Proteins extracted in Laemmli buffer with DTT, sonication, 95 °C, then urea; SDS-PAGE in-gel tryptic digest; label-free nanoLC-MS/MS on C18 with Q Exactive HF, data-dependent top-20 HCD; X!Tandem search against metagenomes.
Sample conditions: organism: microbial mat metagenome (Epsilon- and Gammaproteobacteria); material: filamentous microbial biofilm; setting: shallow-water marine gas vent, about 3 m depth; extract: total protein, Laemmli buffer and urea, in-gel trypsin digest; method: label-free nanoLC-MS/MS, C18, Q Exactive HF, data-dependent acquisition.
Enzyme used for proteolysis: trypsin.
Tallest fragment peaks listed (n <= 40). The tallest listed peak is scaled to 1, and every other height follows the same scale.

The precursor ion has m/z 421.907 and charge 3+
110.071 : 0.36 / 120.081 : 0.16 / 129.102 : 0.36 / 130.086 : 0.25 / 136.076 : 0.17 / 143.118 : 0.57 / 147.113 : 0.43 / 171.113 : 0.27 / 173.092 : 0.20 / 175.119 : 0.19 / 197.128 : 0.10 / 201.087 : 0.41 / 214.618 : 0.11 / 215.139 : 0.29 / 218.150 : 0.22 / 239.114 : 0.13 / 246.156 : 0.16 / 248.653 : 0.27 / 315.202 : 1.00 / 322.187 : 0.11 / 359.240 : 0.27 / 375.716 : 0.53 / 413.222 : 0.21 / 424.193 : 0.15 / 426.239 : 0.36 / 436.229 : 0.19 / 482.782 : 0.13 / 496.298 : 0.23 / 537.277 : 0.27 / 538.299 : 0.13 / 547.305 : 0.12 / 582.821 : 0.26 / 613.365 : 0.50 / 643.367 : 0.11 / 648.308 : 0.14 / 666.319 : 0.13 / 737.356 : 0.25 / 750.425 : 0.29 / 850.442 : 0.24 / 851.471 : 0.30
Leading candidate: VAEITHGQIPAK
Match probability: 99%
Not ruled out: n/a
Modifications: none
Monoisotopic mass: 1262.6983 Da
Intensity explained: 72%
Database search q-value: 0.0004
Measured neutral mass: 1262.699 Da
Residues whose order the peaks leave open: G7-I9
Ion assignments: 147.113 (y1 +K), 218.150 (y2 +A), 315.202 (y3 +P), 613.365 (y6 +GQI), 750.425 (y7 +H), 375.716 (y7(2+)), 851.471 (y8 +T), 426.239 (y8(2+)), 482.782 (y9(2+) +I), 322.187 (y9(3+)), 547.305 (y10(2+) +E), 582.821 (y11(2+) +A), 171.113 (b2 +VA), 129.102 (y1-18), 130.086 (y1-17), 538.299 (y10-18(2+)), 143.118 (a2), 173.092 (int. AE-28), 197.128 (int. IT-18), 201.087 (int. AE), 215.139 (int. IT), 239.114 (int. TH), 424.193 (int. THGQ), 436.229 (int. HGQI), 110.071 (Imm-H)